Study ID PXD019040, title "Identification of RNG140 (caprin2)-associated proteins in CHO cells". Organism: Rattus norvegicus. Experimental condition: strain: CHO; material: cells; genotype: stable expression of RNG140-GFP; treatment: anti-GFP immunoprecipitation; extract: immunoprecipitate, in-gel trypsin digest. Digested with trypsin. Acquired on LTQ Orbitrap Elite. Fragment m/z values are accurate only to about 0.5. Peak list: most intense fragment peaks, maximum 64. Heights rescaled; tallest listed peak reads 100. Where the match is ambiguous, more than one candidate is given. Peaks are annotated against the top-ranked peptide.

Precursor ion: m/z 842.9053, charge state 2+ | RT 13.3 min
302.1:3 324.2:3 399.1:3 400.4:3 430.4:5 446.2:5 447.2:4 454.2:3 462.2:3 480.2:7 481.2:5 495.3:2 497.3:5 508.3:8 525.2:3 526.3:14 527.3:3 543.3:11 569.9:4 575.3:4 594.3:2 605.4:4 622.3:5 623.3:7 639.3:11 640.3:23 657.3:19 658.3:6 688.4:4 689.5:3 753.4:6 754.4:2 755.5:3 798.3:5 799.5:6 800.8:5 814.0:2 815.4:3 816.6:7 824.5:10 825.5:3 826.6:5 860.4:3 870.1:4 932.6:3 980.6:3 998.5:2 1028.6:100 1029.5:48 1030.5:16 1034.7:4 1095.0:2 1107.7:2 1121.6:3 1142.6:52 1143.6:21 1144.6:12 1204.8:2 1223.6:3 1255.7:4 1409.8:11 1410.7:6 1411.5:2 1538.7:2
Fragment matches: 446.2 -> y4 | 575.3 -> y5 +E | 688.4 -> y6 +L | 816.6 -> y7 +Q | 1028.6 -> y9 +PD | 1142.6 -> y10 +N | 1255.7 -> y11 +L | 302.1 -> b3 +N(+0.98)GE | 543.3 -> b5 +QL | 657.3 -> b6 +N | 754.4 -> b7 +P | 1409.8 -> b13 | 1538.7 -> b14 +E | 799.5 -> y7-NH3 | 525.2 -> b5-H2O | 526.3 -> b5-NH3 | 639.3 -> b6-H2O | 640.3 -> b6-NH3 | 527.3 -> b5-NH3 M+1 | 658.3 -> b6 M+1 | 1029.5 -> y9 M+1 | 1143.6 -> y10 M+1 | 1410.7 -> b13 M+1
Match: N(+0.98)GEQLNPDQLEAVEK [very likely]
Modified residues: deamidation on N1
Formula: C70H113N19O29
Matched intensity: 67%
Bonds covered: 11 of 14
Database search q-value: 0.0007
Source protein: Caprin family member 2 (Caprin2, A0ABK0M449)
Protein's organism: Rattus norvegicus
Precursor neutral mass: 1683.796 Da
Residues whose order the peaks leave open: N1-E3, A12-V13